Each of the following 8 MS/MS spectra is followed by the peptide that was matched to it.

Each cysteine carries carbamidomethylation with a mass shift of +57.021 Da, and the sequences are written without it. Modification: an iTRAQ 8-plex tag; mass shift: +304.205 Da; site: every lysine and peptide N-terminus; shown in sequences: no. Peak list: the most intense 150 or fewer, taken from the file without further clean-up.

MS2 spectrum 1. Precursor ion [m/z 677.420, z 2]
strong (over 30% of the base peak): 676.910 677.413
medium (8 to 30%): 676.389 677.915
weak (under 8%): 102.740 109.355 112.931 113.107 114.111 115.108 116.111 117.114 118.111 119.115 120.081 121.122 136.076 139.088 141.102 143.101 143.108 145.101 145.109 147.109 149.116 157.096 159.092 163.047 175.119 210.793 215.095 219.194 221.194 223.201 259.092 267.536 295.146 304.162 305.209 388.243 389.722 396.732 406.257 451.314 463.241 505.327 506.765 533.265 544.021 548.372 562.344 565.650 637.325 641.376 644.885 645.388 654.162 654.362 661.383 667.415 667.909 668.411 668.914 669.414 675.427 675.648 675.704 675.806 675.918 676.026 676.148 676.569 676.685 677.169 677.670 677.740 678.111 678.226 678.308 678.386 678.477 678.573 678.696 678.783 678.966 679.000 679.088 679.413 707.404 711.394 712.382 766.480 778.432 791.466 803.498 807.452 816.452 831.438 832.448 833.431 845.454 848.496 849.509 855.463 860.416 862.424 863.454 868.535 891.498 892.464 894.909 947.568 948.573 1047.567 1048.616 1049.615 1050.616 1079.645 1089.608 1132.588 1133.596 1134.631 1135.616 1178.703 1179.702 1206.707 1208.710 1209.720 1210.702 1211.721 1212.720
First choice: TVGIGAYLVR via the M+1 peak
Estimated probability: 0.99
Competing matches: n/a
Modifications: only the fixed ones; Explained intensity: 80%; Neutral mass: 1352.825 Da (M+1 peak)
Explained peaks: 113.11 tag reporter; 114.11 tag reporter; 115.11 tag reporter; 116.11 tag reporter; 117.11 tag reporter; 118.11 tag reporter; 119.12 tag reporter; 121.12 tag reporter; 136.08 imm. Y; 175.12 y_1; 305.21 cleaved tag; 406.26 b_1; 505.33 b_2; 562.34 b_3; 667.91 p-H2O^2; 668.41 p-H2O^2 isotope; 668.91 p-H2O^2 2nd isotope; 669.41 p-H2O^2 3rd isotope; 675.43 b_4; 676.91 p^2; 677.41 p^2 isotope; 677.92 p^2 2nd isotope; 791.47 y_7; 803.50 b_6; 848.50 y_8; 947.57 y_9; 948.57 y_9 isotope; 1079.65 b_8; 1178.70 b_9; 1179.70 b_9 isotope

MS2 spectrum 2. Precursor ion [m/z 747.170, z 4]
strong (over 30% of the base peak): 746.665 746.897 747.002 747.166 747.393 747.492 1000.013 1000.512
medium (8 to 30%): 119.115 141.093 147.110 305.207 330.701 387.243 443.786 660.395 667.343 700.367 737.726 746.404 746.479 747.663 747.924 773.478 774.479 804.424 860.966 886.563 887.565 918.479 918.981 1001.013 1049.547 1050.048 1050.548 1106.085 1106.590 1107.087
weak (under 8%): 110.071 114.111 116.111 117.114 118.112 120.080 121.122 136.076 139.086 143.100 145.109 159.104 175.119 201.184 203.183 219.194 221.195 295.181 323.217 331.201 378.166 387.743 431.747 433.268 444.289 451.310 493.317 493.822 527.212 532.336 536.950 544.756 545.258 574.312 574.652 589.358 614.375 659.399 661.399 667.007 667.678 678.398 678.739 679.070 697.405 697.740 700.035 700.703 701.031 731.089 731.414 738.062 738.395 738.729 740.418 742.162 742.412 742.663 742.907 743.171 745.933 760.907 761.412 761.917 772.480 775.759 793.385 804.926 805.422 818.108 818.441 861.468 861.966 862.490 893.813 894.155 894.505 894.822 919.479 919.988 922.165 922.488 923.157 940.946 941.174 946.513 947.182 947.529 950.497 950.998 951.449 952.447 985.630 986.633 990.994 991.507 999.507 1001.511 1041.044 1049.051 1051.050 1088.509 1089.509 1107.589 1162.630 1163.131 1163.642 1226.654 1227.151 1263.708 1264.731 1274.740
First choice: GAVGALLVYDISKHGTFENVER via the M+2 peak
Estimated probability: 0.99
Competing matches: n/a
Modifications: only the fixed ones; Explained intensity: 54%; Neutral mass: 2984.651 Da (M+2 peak)
Explained peaks: 110.07 imm. H; 114.11 tag reporter; 116.11 tag reporter; 117.11 tag reporter; 118.11 tag reporter; 119.12 tag reporter; 121.12 tag reporter; 136.08 imm. Y; 175.12 y_1; 378.17 internal VYD; 433.27 b_2; 532.34 b_3; 544.76 y_9^2; 545.26 y_9^2 isotope; 574.31 y_12^3; 574.65 y_12^3 isotope; 589.36 b_4; 660.40 b_5; 661.40 b_5 isotope; 667.01 y_14^3; 667.34 y_14^3 isotope; 667.68 y_14^3 2nd isotope; 678.40 b_14^3; 697.41 b_15^3; 697.74 b_15^3 isotope; 700.04 y_15^3; 700.37 y_15^3 isotope; 700.70 y_15^3 2nd isotope; 701.03 y_15^3 3rd isotope; 731.09 b_16^3; 737.73 y_16^3; 738.06 y_16^3 isotope; 738.40 y_16^3 2nd isotope; 738.73 y_16^3 3rd isotope; 742.16 p-H2O^4; 742.41 p-NH3^4; 742.66 p-NH3^4 isotope; 742.91 p-NH3^4 2nd isotope; 746.67 p^4; 760.91 y_10^2; 761.41 y_10^2 isotope; 761.92 y_10^2 2nd isotope; 773.48 b_6; 774.48 b_6 isotope; 793.39 y_6; 804.42 y_11^2; 804.93 y_11^2 isotope; 805.42 y_11^2 2nd isotope; 818.11 y_19^3; 818.44 y_19^3 isotope; 860.97 y_12^2; 861.47 y_12^2 isotope; 861.97 y_12^2 2nd isotope; 886.56 b_7; 887.57 b_7 isotope; 918.48 y_13^2; 918.98 y_13^2 isotope; 919.48 y_13^2 2nd isotope; 919.99 y_13^2 3rd isotope; 951.45 y_8; 952.45 y_8 isotope; 985.63 b_8; 986.63 b_8 isotope; 990.99 y_14-H2O^2; 1000.01 y_14^2; 1000.51 y_14^2 isotope; 1001.01 y_14^2 2nd isotope; 1001.51 y_14^2 3rd isotope; 1041.04 y_15-NH3^2; 1049.55 y_15^2; 1050.05 y_15^2 isotope; 1050.55 y_15^2 2nd isotope; 1051.05 y_15^2 3rd isotope; 1088.51 y_9; 1089.51 y_9 isotope; 1106.09 y_16^2; 1106.59 y_16^2 isotope; 1107.09 y_16^2 2nd isotope; 1107.59 y_16^2 3rd isotope; 1162.63 y_17^2; 1163.13 y_17^2 isotope; 1163.64 y_17^2 2nd isotope; 1226.65 y_19^2; 1227.15 y_19^2 isotope; 1263.71 b_10

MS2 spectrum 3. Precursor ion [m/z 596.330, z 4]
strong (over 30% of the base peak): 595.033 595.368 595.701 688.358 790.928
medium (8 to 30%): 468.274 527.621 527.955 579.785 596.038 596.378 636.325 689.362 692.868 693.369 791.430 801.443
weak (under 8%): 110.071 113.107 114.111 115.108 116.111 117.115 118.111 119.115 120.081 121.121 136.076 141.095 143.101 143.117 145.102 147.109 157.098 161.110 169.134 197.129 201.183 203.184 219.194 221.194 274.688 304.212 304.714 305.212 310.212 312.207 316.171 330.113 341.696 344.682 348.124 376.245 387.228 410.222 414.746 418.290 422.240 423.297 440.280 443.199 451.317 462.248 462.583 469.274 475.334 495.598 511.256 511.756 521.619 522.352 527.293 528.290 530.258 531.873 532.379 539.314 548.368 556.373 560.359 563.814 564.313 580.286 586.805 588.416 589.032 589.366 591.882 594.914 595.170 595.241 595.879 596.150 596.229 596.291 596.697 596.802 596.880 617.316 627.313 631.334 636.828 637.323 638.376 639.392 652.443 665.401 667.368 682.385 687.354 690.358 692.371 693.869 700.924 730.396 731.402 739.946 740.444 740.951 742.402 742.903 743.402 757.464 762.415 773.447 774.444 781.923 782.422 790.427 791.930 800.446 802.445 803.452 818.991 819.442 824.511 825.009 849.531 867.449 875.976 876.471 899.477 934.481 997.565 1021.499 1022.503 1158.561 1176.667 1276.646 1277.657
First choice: YYGIPVILHSDHCAK via the M+1 peak
Estimated probability: 0.99
Competing matches: n/a
Modifications: only the fixed ones; Explained intensity: 49%; Neutral mass: 2381.291 Da (M+1 peak)
Explained peaks: 110.07 imm. H; 113.11 tag reporter; 114.11 tag reporter; 115.11 tag reporter; 116.11 tag reporter; 117.12 tag reporter; 118.11 tag reporter; 119.12 tag reporter; 121.12 tag reporter; 136.08 imm. Y; 169.13 internal PV-CO; 197.13 internal PV; 305.21 cleaved tag; 310.21 internal IPV; 341.70 y_3^2; 410.22 y_4^2; 423.30 internal IPVI; 440.28 a_1; 451.32 y_1; 462.25 y_9^3; 462.58 y_9^3 isotope; 468.27 b_1; 469.27 b_1 isotope; 511.26 y_6^2; 511.76 y_6^2 isotope; 522.35 y_2; 527.62 y_11^3; 527.96 y_11^3 isotope; 528.29 y_11^3 2nd isotope; 579.79 y_7^2; 580.29 y_7^2 isotope; 631.33 b_2; 636.33 y_8^2; 636.83 y_8^2 isotope; 682.39 y_3; 688.36 b_3; 689.36 b_3 isotope; 692.87 y_9^2; 693.37 y_9^2 isotope; 693.87 y_9^2 2nd isotope; 742.40 y_10^2; 742.90 y_10^2 isotope; 743.40 y_10^2 2nd isotope; 773.45 a_4; 774.44 a_4 isotope; 781.92 b_11^2; 782.42 b_11^2 isotope; 790.93 y_11^2; 791.43 y_11^2 isotope; 791.93 y_11^2 2nd isotope; 801.44 b_4; 802.45 b_4 isotope; 803.45 b_4 2nd isotope; 819.44 y_4; 875.98 y_13^2; 876.47 y_13^2 isotope; 997.57 b_6; 1021.50 y_6; 1022.50 y_6 isotope; 1158.56 y_7

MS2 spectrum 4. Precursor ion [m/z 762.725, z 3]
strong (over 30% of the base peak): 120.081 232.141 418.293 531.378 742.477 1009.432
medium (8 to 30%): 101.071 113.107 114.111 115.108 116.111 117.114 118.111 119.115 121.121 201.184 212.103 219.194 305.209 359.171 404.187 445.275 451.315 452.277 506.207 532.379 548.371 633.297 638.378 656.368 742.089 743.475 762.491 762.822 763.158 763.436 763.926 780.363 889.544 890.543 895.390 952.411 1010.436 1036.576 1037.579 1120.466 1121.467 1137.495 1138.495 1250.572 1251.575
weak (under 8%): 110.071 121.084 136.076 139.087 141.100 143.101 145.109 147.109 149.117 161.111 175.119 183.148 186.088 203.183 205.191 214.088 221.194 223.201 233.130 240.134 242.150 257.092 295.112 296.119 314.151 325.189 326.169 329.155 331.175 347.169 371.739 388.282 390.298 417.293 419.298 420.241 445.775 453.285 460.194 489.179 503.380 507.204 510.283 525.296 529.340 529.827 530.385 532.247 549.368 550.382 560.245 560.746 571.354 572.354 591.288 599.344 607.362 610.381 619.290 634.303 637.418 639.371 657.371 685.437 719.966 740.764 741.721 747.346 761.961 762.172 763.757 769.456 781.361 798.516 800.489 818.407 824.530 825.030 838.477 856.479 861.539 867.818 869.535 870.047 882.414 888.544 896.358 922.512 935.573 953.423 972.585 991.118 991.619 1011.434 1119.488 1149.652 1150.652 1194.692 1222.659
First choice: IIPNFM(ox)IQGGDFTQGN(deam)GR
Estimated probability: 0.99
Competing matches: n/a
Modifications: oxidation on M6 and deamidation on N16; Explained intensity: 60%; Neutral mass: 2285.153 Da
Explained peaks: 101.07 imm. Q; 113.11 tag reporter; 114.11 tag reporter; 115.11 tag reporter; 116.11 tag reporter; 117.11 tag reporter; 118.11 tag reporter; 119.12 tag reporter; 121.12 tag reporter; 175.12 y_1; 186.09 internal QG; 212.10 internal PN; 232.14 y_2; 242.15 internal IQ; 295.11 internal FM(ox); 325.19 internal IPN; 329.16 y_3-H2O; 347.17 y_3; 359.17 internal PNF; 390.30 a_1; 404.19 y_4; 418.29 b_1; 419.30 b_1 isotope; 503.38 a_2; 506.21 internal PNFM(ox); 531.38 b_2; 532.25 y_5; 532.38 b_2 isotope; 560.25 y_11-H2O^2; 560.75 y_11-H2O^2 isotope; 619.29 internal PNFM(ox)I; 633.30 y_6; 634.30 y_6 isotope; 742.48 b_4; 743.48 b_4 isotope; 747.35 internal PNFM(ox)IQ; 780.36 y_7; 781.36 y_7 isotope; 889.54 b_5; 890.54 b_5 isotope; 895.39 y_8; 952.41 y_9; 953.42 y_9 isotope; 972.59 b_6-CH4SO; 1009.43 y_10; 1010.44 y_10 isotope; 1011.43 y_10 2nd isotope; 1036.58 b_6; 1037.58 b_6 isotope; 1119.49 y_11-H2O; 1120.47 y_11-NH3; 1121.47 y_11-NH3 isotope; 1137.50 y_11; 1138.50 y_11 isotope; 1149.65 b_7; 1150.65 b_7 isotope; 1250.57 y_12; 1251.58 y_12 isotope

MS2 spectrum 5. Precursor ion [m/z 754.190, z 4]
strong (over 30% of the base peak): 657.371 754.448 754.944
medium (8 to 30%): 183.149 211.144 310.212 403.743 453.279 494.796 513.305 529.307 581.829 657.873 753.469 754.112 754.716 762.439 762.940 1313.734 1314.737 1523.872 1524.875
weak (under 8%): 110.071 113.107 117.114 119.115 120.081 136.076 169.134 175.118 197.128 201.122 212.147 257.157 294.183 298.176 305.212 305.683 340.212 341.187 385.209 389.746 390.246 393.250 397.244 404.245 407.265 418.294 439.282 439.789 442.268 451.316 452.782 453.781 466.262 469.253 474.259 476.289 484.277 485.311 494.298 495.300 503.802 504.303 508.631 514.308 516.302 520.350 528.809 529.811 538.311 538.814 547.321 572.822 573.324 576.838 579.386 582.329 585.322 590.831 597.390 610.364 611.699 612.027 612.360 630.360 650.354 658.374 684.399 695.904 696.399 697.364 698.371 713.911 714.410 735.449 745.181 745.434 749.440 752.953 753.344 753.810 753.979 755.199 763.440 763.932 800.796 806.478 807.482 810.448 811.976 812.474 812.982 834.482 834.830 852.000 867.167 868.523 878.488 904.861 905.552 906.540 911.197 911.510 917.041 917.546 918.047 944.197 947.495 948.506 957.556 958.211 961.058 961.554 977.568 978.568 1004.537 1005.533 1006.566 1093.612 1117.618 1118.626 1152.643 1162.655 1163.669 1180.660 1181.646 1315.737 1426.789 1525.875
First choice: HAPPVVTSSPLVPIPVIGHIVEFFR via the M+1 peak
Estimated probability: 0.99
Competing matches: n/a
Modifications: only the fixed ones; Explained intensity: 62%; Neutral mass: 3012.731 Da (M+1 peak)
Explained peaks: 110.07 imm. H; 113.11 tag reporter; 117.11 tag reporter; 119.12 tag reporter; 169.13 internal PV-CO; 175.12 y_1; 183.15 internal PL-CO; 197.13 internal PV; 201.12 internal VT; 211.14 internal PL; 212.15 internal PL isotope; 257.16 b_2^2; 294.18 internal PPV; 298.18 internal SPL; 305.21 cleaved tag; 305.68 b_3^2; 310.21 internal PLV; 385.21 internal SSPL; 393.25 internal PPVV; 397.24 internal PVVT; 403.74 b_5^2; 404.25 b_5^2 isotope; 407.27 internal PLVP; 442.27 b_1; 453.28 b_6^2; 453.78 b_6^2 isotope; 469.25 y_3; 474.26 y_7^2; 484.28 internal PVVTS; 485.31 a_2; 494.30 internal PPVVT; 494.80 b_7-H2O^2; 495.30 b_7-H2O^2 isotope; 503.80 b_7^2; 504.30 b_7^2 isotope; 508.63 y_13^3; 513.31 b_2; 514.31 b_2 isotope; 520.35 internal PLVPI; 538.31 b_8-H2O^2; 538.81 b_8-H2O^2 isotope; 547.32 b_8^2; 581.83 b_9-H2O^2; 582.33 b_9-H2O^2 isotope; 590.83 b_9^2; 610.36 b_3; 611.70 y_16^3; 630.36 b_10-H2O^2; 657.37 y_11^2; 657.87 y_11^2 isotope; 658.37 y_11^2 2nd isotope; 695.90 b_11^2; 697.36 y_5; 698.37 y_5 isotope; 713.91 y_12^2; 714.41 y_12^2 isotope; 745.43 b_12^2; 749.44 p-H2O^4; 762.44 y_13^2; 762.94 y_13^2 isotope; 763.44 y_13^2 2nd isotope; 806.48 b_5; 807.48 b_5 isotope; 810.45 y_6; 811.98 y_14^2; 812.47 y_14^2 isotope; 812.98 y_14^2 2nd isotope; 868.52 y_15^2; 905.55 b_6; 917.04 y_16^2; 917.55 y_16^2 isotope; 918.05 y_16^2 2nd isotope; 947.50 y_7; 948.51 y_7 isotope; 1004.54 y_8; 1005.53 y_8 isotope; 1093.61 b_8; 1117.62 y_9; 1118.63 y_9 isotope; 1162.66 b_9-H2O; 1180.66 b_9; 1313.73 y_11; 1314.74 y_11 isotope; 1315.74 y_11 2nd isotope; 1523.87 y_13; 1524.88 y_13 isotope; 1525.88 y_13 2nd isotope

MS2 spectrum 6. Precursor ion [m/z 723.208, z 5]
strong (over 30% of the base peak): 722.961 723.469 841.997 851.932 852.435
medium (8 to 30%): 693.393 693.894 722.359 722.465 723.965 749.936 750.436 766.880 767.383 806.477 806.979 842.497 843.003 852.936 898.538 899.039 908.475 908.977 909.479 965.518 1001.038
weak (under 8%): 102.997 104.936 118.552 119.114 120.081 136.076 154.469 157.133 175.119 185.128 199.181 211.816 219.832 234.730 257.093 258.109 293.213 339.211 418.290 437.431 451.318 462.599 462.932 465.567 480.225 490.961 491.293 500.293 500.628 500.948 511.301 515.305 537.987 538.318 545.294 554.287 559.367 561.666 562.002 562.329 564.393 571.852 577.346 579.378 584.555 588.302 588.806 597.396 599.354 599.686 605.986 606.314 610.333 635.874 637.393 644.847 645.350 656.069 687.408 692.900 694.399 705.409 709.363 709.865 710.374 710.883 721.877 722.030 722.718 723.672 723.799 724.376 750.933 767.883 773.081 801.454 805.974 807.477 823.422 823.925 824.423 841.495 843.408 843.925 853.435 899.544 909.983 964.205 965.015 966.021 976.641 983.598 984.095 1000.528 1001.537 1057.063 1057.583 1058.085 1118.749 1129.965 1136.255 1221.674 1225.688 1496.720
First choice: YKELQDIIAILGIDELSEEDRLTVAR via the M+1 peak
Estimated probability: 0.99
Competing matches: n/a
Modifications: only the fixed ones; Explained intensity: 57%; Neutral mass: 3611.004 Da (M+1 peak)
Explained peaks: 119.11 tag reporter; 136.08 imm. Y; 157.13 internal IA-CO; 175.12 y_1; 185.13 internal IA; 515.31 b_3^2; 571.85 b_4^2; 588.30 y_10^2; 588.81 y_10^2 isotope; 605.99 y_16^3; 635.87 b_5^2; 644.85 y_11^2; 645.35 y_11^2 isotope; 693.39 b_6^2; 693.89 b_6^2 isotope; 694.40 b_6^2 2nd isotope; 709.36 y_12^2; 709.87 y_12^2 isotope; 749.94 b_7^2; 750.44 b_7^2 isotope; 750.93 b_7^2 2nd isotope; 766.88 y_13^2; 767.38 y_13^2 isotope; 767.88 y_13^2 2nd isotope; 806.48 b_8^2; 806.98 b_8^2 isotope; 807.48 b_8^2 2nd isotope; 823.42 y_14^2; 823.93 y_14^2 isotope; 824.42 y_14^2 2nd isotope; 842.00 b_9^2; 842.50 b_9^2 isotope; 843.00 b_9^2 2nd isotope; 843.41 y_15-NH3^2; 851.93 y_15^2; 852.44 y_15^2 isotope; 852.94 y_15^2 2nd isotope; 853.44 y_15^2 3rd isotope; 898.54 b_10^2; 899.04 b_10^2 isotope; 899.54 b_10^2 2nd isotope; 908.48 y_16^2; 908.98 y_16^2 isotope; 909.48 y_16^2 2nd isotope; 909.98 y_16^2 3rd isotope; 965.02 y_17^2; 965.52 y_17^2 isotope; 966.02 y_17^2 2nd isotope; 983.60 b_12^2; 984.10 b_12^2 isotope; 1000.53 y_18^2; 1001.04 y_18^2 isotope; 1001.54 y_18^2 2nd isotope; 1057.06 y_19^2

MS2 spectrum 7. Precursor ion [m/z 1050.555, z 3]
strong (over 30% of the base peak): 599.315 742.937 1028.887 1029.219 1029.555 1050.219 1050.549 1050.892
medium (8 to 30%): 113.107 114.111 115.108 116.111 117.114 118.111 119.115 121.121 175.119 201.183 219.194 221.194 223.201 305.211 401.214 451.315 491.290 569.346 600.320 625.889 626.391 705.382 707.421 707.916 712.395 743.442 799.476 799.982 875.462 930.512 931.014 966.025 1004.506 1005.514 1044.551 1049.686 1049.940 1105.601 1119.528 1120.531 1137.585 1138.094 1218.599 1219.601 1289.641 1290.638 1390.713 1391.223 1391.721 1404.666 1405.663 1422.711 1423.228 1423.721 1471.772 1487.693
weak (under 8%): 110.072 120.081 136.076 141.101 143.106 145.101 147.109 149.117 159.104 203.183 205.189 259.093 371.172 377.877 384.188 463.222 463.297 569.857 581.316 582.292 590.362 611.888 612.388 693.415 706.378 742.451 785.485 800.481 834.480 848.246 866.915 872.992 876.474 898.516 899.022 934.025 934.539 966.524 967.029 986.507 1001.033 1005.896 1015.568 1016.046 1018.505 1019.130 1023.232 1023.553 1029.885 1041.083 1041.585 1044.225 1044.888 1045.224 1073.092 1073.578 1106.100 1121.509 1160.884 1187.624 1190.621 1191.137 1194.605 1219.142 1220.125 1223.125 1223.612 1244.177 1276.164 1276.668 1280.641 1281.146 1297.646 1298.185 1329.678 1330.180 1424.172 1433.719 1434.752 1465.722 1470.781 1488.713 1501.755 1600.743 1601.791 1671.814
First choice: WVDKIYALM(ox)DAVDEYIPTPER via the M+1 peak
Estimated probability: 0.99
Competing matches: n/a
Modifications: oxidation on M9; Explained intensity: 70%; Neutral mass: 3148.643 Da (M+1 peak)
Explained peaks: 113.11 tag reporter; 114.11 tag reporter; 115.11 tag reporter; 116.11 tag reporter; 117.11 tag reporter; 118.11 tag reporter; 119.12 tag reporter; 121.12 tag reporter; 136.08 imm. Y; 175.12 y_1; 305.21 cleaved tag; 384.19 y_3-NH3; 401.21 y_3; 463.30 a_1; 491.29 b_1; 569.35 b_4^2; 582.29 y_5-NH3; 590.36 b_2; 599.32 y_5; 600.32 y_5 isotope; 625.89 b_5^2; 626.39 b_5^2 isotope; 705.38 b_3; 707.42 b_6^2; 712.40 y_6; 742.94 b_7^2; 743.44 b_7^2 isotope; 799.48 b_8^2; 799.98 b_8^2 isotope; 800.48 b_8^2 2nd isotope; 872.99 b_9^2; 875.46 y_7; 930.51 b_10^2; 931.01 b_10^2 isotope; 966.03 b_11^2; 966.52 b_11^2 isotope; 967.03 b_11^2 2nd isotope; 986.51 y_8-H2O; 1004.51 y_8; 1005.51 y_8 isotope; 1015.57 b_12^2; 1028.89 p-CH4SO^3; 1029.22 p-CH4SO^3 isotope; 1029.56 p-CH4SO^3 2nd isotope; 1029.89 p-CH4SO^3 3rd isotope; 1044.23 p-H2O^3; 1044.55 p-H2O^3 isotope; 1044.89 p-H2O^3 2nd isotope; 1045.22 p-H2O^3 3rd isotope; 1050.22 p^3; 1050.55 p^3 isotope; 1050.89 p^3 2nd isotope; 1073.09 b_13^2; 1119.53 y_9; 1120.53 y_9 isotope; 1137.59 b_14^2; 1138.09 b_14^2 isotope; 1218.60 y_10; 1219.14 b_15^2; 1219.60 y_10 isotope; 1289.64 y_11; 1290.64 y_11 isotope; 1329.68 y_20^2; 1330.18 y_20^2 isotope; 1404.67 y_12; 1405.66 y_12 isotope; 1487.69 y_13-CH4SO; 1671.81 y_15-CH4SO

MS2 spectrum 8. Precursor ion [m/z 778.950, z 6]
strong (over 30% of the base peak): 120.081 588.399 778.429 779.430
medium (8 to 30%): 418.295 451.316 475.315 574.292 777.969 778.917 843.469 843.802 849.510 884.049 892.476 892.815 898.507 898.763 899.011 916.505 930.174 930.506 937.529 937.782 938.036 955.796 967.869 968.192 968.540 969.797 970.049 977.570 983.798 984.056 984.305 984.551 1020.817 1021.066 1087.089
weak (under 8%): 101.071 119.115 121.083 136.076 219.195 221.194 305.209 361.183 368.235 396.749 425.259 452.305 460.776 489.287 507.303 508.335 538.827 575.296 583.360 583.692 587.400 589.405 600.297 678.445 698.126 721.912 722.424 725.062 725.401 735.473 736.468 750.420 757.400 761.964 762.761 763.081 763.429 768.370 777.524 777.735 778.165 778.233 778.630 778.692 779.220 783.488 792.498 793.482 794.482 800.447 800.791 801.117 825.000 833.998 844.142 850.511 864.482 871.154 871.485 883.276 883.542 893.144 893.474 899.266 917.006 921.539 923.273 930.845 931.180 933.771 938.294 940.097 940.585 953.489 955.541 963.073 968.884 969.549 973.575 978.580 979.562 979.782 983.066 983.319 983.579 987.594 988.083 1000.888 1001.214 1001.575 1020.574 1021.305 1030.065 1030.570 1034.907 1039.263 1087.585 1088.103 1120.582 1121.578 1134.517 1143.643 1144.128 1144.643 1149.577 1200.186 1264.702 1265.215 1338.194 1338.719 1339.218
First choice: IGLFGGAGVGKTVLIM(ox)ELINNIAKAHGGVSVFGGVGER via the M+2 peak
Estimated probability: 0.95
Competing matches: n/a
Modifications: oxidation on M16; Explained intensity: 31%; Neutral mass: 4667.656 Da (M+2 peak)
Explained peaks: 119.12 tag reporter; 361.18 y_3; 418.30 b_1; 475.32 b_2; 574.29 y_6; 575.30 y_6 isotope; 588.40 b_3; 589.41 b_3 isotope; 725.06 y_19^3; 725.40 y_19^3 isotope; 735.47 b_4; 762.76 y_20^3; 783.49 b_11^2; 792.50 b_5; 800.45 y_21^3; 825.00 b_12-H2O^2; 834.00 b_12^2; 843.47 y_22^3; 843.80 y_22^3 isotope; 844.14 y_22^3 2nd isotope; 849.51 b_6; 850.51 b_6 isotope; 883.54 b_13^2; 884.05 b_13^2 isotope; 892.48 y_23^3; 892.82 y_23^3 isotope; 893.14 y_23^3 2nd isotope; 893.47 y_23^3 3rd isotope; 916.51 y_16^2; 917.01 y_16^2 isotope; 930.17 y_24^3; 930.51 y_24^3 isotope; 930.85 y_24^3 2nd isotope; 931.18 y_24^3 3rd isotope; 940.10 b_14^2; 967.87 y_25^3; 977.57 b_8; 978.58 b_8 isotope; 1000.89 y_26^3; 1001.21 y_26^3 isotope; 1021.07 y_18-H2O^2; 1030.07 y_18^2; 1030.57 y_18^2 isotope; 1087.09 y_19^2; 1087.59 y_19^2 isotope; 1120.58 y_12; 1121.58 y_12 isotope; 1143.64 y_20^2; 1200.19 y_21^2; 1264.70 y_22^2; 1338.19 y_23^2

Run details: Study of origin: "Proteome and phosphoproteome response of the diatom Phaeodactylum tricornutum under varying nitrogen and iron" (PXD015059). The sample was prepared from Phaeodactylum tricornutum. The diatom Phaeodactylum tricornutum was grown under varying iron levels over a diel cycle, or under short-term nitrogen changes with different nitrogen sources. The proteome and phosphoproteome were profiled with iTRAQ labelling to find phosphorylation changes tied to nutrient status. The digest was prepared with trypsin. For these measurements the instrument was LTQ Orbitrap Velos.